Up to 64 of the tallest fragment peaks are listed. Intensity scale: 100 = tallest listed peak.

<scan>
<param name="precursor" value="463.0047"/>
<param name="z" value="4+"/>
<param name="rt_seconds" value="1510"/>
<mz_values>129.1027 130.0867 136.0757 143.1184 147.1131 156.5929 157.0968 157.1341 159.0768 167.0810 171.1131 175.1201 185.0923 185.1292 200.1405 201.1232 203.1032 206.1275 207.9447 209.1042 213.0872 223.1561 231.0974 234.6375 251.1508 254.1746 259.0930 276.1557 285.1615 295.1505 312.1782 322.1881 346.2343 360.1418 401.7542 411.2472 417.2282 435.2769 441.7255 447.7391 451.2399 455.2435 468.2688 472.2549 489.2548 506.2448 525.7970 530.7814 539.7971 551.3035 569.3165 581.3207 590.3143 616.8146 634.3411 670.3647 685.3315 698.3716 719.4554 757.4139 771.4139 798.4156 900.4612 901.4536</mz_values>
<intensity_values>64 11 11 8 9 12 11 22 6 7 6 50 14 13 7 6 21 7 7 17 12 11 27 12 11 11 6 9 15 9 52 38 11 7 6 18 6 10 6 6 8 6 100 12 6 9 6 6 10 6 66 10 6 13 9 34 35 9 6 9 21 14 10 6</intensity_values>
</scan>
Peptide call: LAHIKGVTEETTTGVHR, 0.99
Modifications: none | Formula: C79H133N25O26 | Monoisotopic mass: 1847.9854 Da | Precursor mass error: +2.3 ppm | Explained intensity: 78% | Stretches of unproven order: L1-A2, K5-V7, T8-E9
Labelled peaks: 175.1201 y1+, 312.1782 y2+, 156.5929 y2++, 411.2472 y3+, 206.1275 y3++, 468.2688 y4+, 234.6375 y4++, 569.3165 y5+, 285.1615 y5++, 670.3647 y6+, 771.4139 y7+, 900.4612 y8+, 472.2549 y13+++, 185.1292 b2+, 322.1881 b3+, 435.2769 b4+, 719.4554 b7+, 539.7971 b10++, 295.1505 y2-NH3+, 451.2399 y4-NH3+, 551.3035 y5-H2O+, 276.1557 y5-H2O++, 441.7255 y8-H2O++, 506.2448 y9-H2O++, 401.7542 b8-H2O++, 581.3207 b11-H2O++, 157.1341 a2+, 129.1027 internal-GV-CO, 157.0968 internal-GV, 159.0768 internal-TG, 185.0923 internal-TT-H2O, 201.1232 internal-VT, 203.1032 internal-TT, 209.1042 internal-AH, 213.0872 internal-TE-H2O, 223.1561 internal-HI-CO, 231.0974 internal-TE, 251.1508 internal-HI, 259.0930 internal-EE, 360.1418 internal-TEE

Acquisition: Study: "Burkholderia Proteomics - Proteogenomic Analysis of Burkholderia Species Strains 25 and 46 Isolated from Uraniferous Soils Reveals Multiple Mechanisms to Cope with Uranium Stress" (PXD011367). The sample is from Burkholderia sp. H5.7(2011). Sample details: strain: SRS-46; genome: SAMN08567954; material: cells; treatment: untreated (no uranium); dose: 0 µM uranium; time: 1 day; medium: 4 M medium with 0.04% yeast extract. Proteolysis was carried out with trypsin. The instrument in this experiment was Q Exactive.